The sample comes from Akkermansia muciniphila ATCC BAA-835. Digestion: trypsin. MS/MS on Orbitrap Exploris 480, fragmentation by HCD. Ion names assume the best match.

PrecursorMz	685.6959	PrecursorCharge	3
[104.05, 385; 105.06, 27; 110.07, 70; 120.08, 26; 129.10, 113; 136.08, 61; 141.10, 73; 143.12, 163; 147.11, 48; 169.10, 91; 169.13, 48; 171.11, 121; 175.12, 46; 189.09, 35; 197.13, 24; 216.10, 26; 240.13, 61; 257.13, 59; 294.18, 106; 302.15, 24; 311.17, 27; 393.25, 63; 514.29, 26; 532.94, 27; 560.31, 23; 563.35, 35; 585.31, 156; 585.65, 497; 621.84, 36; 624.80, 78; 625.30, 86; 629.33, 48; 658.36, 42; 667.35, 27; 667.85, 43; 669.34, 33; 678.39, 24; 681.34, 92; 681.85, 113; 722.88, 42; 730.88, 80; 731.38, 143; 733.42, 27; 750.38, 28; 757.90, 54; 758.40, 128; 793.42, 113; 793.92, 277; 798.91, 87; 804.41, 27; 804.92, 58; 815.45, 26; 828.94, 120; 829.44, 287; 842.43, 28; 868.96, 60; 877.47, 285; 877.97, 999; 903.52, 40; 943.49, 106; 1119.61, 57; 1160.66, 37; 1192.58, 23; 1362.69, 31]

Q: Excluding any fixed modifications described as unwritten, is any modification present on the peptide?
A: Negative.

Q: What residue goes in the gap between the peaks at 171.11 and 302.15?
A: The residue matching the gap of 131.04 is methionine (M), residue mass 131.04.

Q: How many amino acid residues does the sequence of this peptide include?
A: The peptide has 19 residues.

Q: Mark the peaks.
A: 147.11 y1 +K; 294.18 y2 +F; 393.25 y3 +V; 197.13 y3²⁺; 563.35 y5 +GI; 757.90 y13²⁺; 793.42 y14²⁺ +A; 828.94 y15²⁺ +A; 877.47 y16²⁺ +P; 585.31 y16³⁺; 171.11 b2 +GL; 302.15 b3 +M; 129.10 y1-H2O; 143.12 a2; 240.13 int PAA; 311.17 int PAAA; 104.05 immonium M; 110.07 immonium H; 120.08 immonium F

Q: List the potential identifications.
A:
1) GLMPAAAEESLREHGIVFK, probability 0.99